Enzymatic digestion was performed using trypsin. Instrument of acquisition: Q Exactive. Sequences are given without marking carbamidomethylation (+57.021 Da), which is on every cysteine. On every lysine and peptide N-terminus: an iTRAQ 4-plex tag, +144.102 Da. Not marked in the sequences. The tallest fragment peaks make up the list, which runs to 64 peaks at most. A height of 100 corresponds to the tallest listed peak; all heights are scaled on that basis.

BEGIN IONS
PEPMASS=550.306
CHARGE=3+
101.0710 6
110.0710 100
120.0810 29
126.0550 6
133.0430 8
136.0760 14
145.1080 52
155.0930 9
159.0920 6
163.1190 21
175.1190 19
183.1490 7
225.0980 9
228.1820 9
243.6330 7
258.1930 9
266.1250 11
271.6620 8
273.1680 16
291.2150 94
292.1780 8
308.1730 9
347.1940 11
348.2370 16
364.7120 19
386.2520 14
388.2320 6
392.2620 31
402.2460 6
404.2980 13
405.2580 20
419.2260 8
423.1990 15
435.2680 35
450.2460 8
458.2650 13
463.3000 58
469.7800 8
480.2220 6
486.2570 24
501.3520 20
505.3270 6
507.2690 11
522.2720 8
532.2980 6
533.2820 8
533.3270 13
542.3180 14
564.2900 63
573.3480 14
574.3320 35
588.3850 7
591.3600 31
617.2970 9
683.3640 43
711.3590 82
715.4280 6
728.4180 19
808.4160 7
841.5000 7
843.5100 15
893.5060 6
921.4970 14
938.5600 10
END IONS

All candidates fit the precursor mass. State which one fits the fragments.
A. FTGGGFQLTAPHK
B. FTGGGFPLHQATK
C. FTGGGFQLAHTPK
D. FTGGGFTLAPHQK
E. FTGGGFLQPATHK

FTGGGFPLHQATK, option B. Matched b and y ions: 8 for A, 16 for B, 8 for C, 8 for D and 8 for E.

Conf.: high
Interpreted peaks: 101.07 is imm Q, 110.07 is imm H, 120.08 is imm F, 145.11 is tag ion, 266.13 is int(HQ), 291.22 is y1, 292.18 is b1, 364.71 is y5^2, 392.26 is y2, 450.25 is b3, 463.30 is y3, 469.78 is y7^2, 507.27 is b4, 564.29 is b5, 573.35 is y4-H2O, 574.33 is y4-NH3, 591.36 is y4, 683.36 is a6, 711.36 is b6, 728.42 is y5, 808.42 is b7, 841.50 is y6, 893.51 is a8, 921.50 is b8, 938.56 is y7